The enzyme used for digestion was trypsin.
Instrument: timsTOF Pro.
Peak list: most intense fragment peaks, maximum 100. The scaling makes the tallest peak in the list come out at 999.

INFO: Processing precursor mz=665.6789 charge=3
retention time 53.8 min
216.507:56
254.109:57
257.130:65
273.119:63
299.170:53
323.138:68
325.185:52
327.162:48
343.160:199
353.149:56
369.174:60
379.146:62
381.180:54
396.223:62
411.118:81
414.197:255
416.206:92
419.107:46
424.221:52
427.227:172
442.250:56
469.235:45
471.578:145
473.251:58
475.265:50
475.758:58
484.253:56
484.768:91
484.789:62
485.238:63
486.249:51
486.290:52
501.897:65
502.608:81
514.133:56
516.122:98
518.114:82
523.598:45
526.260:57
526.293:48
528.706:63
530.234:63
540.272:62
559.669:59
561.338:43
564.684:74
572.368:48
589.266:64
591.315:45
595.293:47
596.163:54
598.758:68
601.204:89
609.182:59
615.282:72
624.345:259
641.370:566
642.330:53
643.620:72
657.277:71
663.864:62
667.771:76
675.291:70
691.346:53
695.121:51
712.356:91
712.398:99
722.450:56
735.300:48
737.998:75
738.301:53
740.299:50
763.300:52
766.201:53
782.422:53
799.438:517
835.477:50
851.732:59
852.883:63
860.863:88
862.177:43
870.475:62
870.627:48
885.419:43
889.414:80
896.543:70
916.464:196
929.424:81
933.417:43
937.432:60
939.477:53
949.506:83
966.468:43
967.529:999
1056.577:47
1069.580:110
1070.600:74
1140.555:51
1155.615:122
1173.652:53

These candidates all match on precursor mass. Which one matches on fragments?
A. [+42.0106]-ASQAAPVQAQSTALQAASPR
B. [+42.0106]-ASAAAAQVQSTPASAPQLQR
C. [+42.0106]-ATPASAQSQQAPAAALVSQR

(B)
Number of matched b and y ions: 0 for A, 11 for B and 1 for C.

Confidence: confident, 99%
Ion assignments:
254.109	b3-H2O
299.170	internal-AQV
343.160	b4
414.197	b5
427.227	y8-NH3++
475.265	y9-H2O++
475.758	y9-NH3++
485.238	b6
624.345	y5-NH3
641.370	y5
642.330	y12++
712.356	b8
712.398	y6
782.422	y7-NH3
799.438	y7
870.475	y8
949.506	y9-H2O
967.529	y9
1155.615	y11